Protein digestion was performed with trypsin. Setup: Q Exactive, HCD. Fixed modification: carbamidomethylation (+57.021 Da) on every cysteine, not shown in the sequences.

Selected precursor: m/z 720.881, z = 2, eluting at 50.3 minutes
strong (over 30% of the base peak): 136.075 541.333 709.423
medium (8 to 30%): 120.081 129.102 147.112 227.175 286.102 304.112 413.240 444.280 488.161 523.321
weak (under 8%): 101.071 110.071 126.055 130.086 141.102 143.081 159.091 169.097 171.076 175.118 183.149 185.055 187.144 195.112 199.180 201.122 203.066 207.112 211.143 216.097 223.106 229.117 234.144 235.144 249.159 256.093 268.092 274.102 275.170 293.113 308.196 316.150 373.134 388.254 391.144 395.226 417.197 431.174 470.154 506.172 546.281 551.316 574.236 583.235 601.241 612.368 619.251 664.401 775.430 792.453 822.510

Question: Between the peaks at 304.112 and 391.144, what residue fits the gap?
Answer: The match is serine (S): gap 87.032, residue mass 87.032.

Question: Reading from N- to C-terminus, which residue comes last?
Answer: Lysine [K].

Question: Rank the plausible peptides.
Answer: DSTSDLIPAPPLSK
Est. probability: 99%

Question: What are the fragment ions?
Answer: 147.112 y1, 234.144 y2, 444.280 y4, 541.333 y5, 612.368 y6, 709.423 y7, 822.510 y8, 203.066 b2, 304.112 b3, 391.144 b4, 506.172 b5, 619.251 b6, 129.102 y1-H2O, 130.086 y1-NH3, 523.321 y5-H2O, 185.055 b2-H2O, 286.102 b3-H2O, 373.134 b4-H2O, 488.161 b5-H2O, 601.241 b6-H2O, 141.102 internal-PA-CO, 169.097 internal-PA, 183.149 internal-IP-CO, 195.112 internal-PP, 199.180 internal-LI-CO, 201.122 internal-LS, 211.143 internal-IP, 227.175 internal-LI, 229.117 internal-DL, 308.196 internal-PPL, 316.150 internal-SDL, 395.226 internal-PPLS, 417.197 internal-TSDL

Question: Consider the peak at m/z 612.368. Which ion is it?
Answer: For m/z 612.368, the assignment is y6: the last 6 residues (APPLSK), charge 1+.